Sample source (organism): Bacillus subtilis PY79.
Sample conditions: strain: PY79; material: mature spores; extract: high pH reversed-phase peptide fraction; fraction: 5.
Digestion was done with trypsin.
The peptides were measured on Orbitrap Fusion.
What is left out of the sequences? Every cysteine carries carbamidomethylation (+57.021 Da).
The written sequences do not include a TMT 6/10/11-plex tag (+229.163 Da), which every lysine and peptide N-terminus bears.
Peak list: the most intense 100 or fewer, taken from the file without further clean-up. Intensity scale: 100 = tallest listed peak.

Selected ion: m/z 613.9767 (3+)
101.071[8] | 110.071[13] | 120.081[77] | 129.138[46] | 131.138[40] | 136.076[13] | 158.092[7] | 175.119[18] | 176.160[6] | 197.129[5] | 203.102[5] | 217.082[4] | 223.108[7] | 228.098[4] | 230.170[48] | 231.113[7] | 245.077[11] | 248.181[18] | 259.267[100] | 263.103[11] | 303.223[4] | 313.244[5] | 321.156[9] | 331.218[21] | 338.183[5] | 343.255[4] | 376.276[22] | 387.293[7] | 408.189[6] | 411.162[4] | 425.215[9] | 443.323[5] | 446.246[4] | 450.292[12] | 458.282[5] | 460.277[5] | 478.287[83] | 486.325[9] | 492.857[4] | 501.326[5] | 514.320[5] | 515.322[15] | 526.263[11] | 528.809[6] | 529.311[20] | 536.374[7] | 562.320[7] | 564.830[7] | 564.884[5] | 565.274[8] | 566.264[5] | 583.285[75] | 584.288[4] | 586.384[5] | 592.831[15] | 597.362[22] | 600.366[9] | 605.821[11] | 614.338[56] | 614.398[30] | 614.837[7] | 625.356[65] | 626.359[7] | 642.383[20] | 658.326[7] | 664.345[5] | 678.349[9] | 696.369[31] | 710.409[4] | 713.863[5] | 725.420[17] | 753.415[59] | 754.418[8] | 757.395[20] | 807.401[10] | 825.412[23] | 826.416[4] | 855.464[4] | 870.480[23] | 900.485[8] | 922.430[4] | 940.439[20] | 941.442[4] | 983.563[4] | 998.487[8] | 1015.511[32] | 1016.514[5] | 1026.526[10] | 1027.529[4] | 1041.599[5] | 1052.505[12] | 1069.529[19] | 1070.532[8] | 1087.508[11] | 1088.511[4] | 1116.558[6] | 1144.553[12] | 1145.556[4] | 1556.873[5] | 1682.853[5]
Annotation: y1 +R (175.119), y2 +Y (338.183), y3 +S (425.215), y4 +T (526.263), y5 +G (583.285), y6 +L (696.369), y7 +E (825.412), y8 +D (940.439), y9 +F (1087.508), b1 +T (331.218), b2 +F (478.287), b3 +F (625.356), b4 +Q (753.415), b5 +F (900.485), b6 +D (1015.511), b7 +E (1144.553), y1-NH3 (158.092), y2-NH3 (321.156), y3-NH3 (408.189), y5-H2O (565.274), y5-NH3 (566.264), y7-H2O (807.401), y8-H2O (922.430), b2-H2O (460.277), b6-NH3 (998.487), a1 (303.223), a2 (450.292), a3 (597.362), a4 (725.420), a7 (1116.558), int(DE-CO) (217.082), int(DE) (245.077), int(FD) (263.103), imm. Q (101.071), imm. F (120.081), imm. Y (136.076), intact tag (230.170), reporter (129.138), reporter (131.138), y5+i (584.288), b3+i (626.359), b4+i (754.418), y7+i (826.416), y8+i (941.442), b6+i (1016.514), y9+i (1088.511), b7+i (1145.556)
Rank 1: TFFQFDELGTSYR (99%)
Molecular formula: C83[13C]4H123N18[15N]O25 | Precursor mass error: +2.2 ppm | Explained intensity: 60% | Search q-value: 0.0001 | Organism: Bacillus subtilis | Neutral mass: 1838.908 Da | Order taken from the database: none